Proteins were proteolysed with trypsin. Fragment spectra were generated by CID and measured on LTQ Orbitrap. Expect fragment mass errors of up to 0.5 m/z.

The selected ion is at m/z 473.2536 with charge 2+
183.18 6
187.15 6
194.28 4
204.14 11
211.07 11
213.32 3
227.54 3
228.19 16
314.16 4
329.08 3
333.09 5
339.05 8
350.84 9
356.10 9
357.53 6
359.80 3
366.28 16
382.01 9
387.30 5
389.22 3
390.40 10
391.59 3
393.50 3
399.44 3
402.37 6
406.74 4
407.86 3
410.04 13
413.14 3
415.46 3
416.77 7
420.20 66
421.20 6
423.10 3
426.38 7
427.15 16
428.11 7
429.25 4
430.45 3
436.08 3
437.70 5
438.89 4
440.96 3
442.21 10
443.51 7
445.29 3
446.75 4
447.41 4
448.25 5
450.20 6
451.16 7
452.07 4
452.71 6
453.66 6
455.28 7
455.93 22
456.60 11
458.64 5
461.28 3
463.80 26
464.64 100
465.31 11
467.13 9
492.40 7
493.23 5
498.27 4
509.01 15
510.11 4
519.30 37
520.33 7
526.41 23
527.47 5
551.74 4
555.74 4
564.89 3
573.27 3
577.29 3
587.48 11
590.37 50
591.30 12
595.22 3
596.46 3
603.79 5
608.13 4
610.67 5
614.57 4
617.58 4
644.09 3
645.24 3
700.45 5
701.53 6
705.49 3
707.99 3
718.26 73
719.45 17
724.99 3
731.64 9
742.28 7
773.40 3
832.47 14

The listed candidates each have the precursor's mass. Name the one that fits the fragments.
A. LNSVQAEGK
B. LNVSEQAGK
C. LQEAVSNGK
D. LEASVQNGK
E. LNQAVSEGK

Candidate E, LNQAVSEGK. For the b and y ions, the match counts are 8 for A, 7 for B, 5 for C, 5 for D and 15 for E.

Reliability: 99%
Identified fragments: y2 +GK at 204.14, y4 +SE at 420.20, y5 +V at 519.30, y6 +A at 590.37, y7 +Q at 718.26, y8 +N at 832.47, b2 +LN at 228.19, b3 +Q at 356.10, b4 +A at 427.15, b5 +V at 526.41, y2-17 at 187.15, y6-17 at 573.27, y7-18^2+ at 350.84, b2-17 at 211.07, precursor-18^2+ at 464.64, y4 isotope at 421.20, b4 isotope at 428.11, y5 isotope at 520.33, b5 isotope at 527.47, y6 isotope at 591.30, y7 isotope at 719.45